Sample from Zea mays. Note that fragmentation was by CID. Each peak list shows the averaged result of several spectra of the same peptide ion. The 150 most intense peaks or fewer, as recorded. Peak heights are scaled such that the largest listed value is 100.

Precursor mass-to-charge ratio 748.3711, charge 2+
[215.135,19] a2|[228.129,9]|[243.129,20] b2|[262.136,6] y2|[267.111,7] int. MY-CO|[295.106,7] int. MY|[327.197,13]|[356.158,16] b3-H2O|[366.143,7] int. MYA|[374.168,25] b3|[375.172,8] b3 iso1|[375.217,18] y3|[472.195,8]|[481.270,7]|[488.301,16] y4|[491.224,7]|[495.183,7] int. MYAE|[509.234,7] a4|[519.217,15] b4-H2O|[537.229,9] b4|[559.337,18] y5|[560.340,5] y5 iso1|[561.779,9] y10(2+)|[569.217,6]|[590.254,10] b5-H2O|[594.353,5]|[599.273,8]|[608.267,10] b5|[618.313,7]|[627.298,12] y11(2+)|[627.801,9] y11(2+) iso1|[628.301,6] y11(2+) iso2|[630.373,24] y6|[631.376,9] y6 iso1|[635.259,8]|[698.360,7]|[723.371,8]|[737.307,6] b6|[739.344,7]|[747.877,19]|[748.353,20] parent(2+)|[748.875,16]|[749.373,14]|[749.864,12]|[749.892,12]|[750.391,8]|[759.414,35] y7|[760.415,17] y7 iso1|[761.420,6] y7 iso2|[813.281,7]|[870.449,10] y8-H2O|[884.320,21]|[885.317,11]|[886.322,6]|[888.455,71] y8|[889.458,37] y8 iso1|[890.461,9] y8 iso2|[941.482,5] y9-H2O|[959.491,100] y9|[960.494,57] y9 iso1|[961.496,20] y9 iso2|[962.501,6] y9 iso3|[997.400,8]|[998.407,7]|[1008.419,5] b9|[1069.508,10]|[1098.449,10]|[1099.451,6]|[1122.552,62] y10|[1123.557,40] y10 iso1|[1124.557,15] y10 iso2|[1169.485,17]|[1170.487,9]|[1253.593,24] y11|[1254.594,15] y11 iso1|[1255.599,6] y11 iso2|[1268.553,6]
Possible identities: {"ELMYAEEAAILDK": "99%"}
Elemental formula: C66H106N14O23S
Calculated mass: 1494.7276 Da
Matched intensity: 74%
Cleavages seen: 10 of 12